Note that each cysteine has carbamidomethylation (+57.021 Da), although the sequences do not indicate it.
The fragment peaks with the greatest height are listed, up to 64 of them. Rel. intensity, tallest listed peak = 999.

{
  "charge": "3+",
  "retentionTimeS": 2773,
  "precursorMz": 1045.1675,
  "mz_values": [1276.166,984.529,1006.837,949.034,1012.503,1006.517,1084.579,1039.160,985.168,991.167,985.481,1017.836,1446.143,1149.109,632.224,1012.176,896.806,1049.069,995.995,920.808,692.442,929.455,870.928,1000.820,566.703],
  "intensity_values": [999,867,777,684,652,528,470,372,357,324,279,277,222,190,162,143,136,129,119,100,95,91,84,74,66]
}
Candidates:
1) EM(+15.99)AHGS(+79.97)QEAEAPGAVAGAAEVPREPPILPR | tentative
Neutral mass: 3132.481 Da
Marked peaks:
* 692.442 = y6+
* 949.034 = y19++
* 1049.069 = y21++
* 1084.579 = y22++
* 1149.109 = y23++
* 929.455 = y27+++
* 1276.166 = y26-H3PO4++
* 1012.503 = p-H3PO4+++
* 1039.160 = p-H2O+++

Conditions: The sample material stems from Homo sapiens. Conditions of this sample: strain: HL-60; material: acute myeloid leukaemia cell line cells; health: acute myeloid leukaemia; treatment: cytarabine; dose: 2 µM; time: 6 h; extract: phosphopeptide enrichment (TiO2). The proteins were cleaved with trypsin. The instrument in this experiment was Q Exactive.